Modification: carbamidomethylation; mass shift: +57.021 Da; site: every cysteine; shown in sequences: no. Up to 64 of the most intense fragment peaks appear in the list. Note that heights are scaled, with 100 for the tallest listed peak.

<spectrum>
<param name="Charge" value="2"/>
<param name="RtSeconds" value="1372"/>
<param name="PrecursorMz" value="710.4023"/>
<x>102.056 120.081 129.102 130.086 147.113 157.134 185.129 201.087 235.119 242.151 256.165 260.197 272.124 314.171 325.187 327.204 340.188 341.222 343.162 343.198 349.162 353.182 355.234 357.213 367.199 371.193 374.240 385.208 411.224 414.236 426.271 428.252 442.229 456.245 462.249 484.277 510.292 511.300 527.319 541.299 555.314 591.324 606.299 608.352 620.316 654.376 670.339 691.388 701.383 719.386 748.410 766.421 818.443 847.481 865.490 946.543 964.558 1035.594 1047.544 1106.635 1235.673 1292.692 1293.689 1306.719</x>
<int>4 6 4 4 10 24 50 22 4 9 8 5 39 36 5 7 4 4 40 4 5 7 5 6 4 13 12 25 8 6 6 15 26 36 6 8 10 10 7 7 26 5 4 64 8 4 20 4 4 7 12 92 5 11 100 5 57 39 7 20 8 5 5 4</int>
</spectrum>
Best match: IAEAAVVGTPHNIK
Assignment confidence: high
Modifications: none
Calculated monoisotopic mass: 1418.7882 Da
Precursor error: +1.3 ppm
Matched intensity: 84%
Bonds covered: 12 of 13
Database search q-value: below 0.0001
Protein match: Acetyl-coenzyme A synthetase (acs, Q7MBA6)
Location: 542-555
Precursor neutral mass: 1418.790 Da
Order not shown by the fragments: G8-T9
Annotation:
102.06 imm E
129.10 y1-18
130.09 y1-17
147.11 y1
157.13 a2
185.13 b2
201.09 int(AE)
235.12 int(PH)
242.15 int(AAV)
256.17 int(VVG)
260.20 y2
272.12 int(AEA)
314.17 b3
327.20 int(AVVG)
341.22 int(AAVV)
343.16 int(AEAA)
349.16 int(PHN)
357.21 y3-17
367.20 b4-18
371.19 int(EAAV)
374.24 y3
385.21 b4
428.25 a5
456.25 b5
462.25 int(PHNI)
511.30 y4
527.32 a6
555.31 b6
591.32 y5-17
608.35 y5
654.38 b7
691.39 y6-18
748.41 y7-18
766.42 y7
847.48 y8-18
865.49 y8
946.54 y9-18
964.56 y9
1035.59 y10
1106.64 y11
1235.67 y12
1306.72 y13

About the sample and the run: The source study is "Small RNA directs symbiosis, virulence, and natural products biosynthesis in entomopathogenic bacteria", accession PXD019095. Sample from Photorhabdus laumondii. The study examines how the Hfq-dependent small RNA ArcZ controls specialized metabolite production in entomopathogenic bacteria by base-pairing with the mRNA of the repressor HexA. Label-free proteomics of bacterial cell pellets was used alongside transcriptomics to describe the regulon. Protease: trypsin. Measurements were performed with Q Exactive as the instrument.